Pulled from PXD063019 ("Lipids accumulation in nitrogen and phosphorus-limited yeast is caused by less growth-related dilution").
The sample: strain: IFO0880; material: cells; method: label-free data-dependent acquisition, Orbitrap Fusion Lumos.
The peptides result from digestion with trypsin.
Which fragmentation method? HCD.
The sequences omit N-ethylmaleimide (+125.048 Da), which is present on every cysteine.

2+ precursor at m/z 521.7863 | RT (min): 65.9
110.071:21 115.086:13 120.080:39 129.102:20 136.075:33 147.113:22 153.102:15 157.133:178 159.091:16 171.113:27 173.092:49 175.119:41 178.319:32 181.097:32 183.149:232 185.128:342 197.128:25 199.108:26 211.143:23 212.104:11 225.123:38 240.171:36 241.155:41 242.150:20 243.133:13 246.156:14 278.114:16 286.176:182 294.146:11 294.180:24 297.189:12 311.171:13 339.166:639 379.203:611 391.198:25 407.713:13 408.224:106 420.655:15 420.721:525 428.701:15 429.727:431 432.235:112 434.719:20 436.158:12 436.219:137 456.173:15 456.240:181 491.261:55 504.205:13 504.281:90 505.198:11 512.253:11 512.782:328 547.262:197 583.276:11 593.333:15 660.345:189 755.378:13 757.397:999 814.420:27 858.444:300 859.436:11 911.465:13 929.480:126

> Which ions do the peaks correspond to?
y1 +R	175.119
y2 +A	246.156
y3 +W	432.235
y4 +D	547.262
y5 +L	660.345
y6 +P	757.397
y6^2+	379.203
y7 +T	858.444
y7^2+	429.727
y8 +A	929.480
b2 +LA	185.128
b3 +T	286.176
y7-H2O^2+	420.721
y8-H2O	911.465
y8-H2O^2+	456.240
b6-H2O	593.333
a2	157.133
parent-H2O^2+	512.782
internal TP-CO	171.113
internal AT	173.092
internal TP-H2O	181.097
internal PL-CO	183.149
internal TP	199.108
internal PL	211.143
internal PLDW	512.253
W immonium	159.091

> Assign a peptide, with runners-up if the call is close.
LATPLDWAR, secure

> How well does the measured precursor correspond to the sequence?
m/z calculated: 521.7876. Resulting error: -2.6 ppm.

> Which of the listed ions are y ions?
y1, y2, y3, y4, y5, y6, y7 and y8.

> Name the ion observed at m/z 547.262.
The peak at m/z 547.262 comes from y4, that is, the last 4 residues (DWAR), charge 1+.

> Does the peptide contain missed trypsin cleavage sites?
The peptide contains none.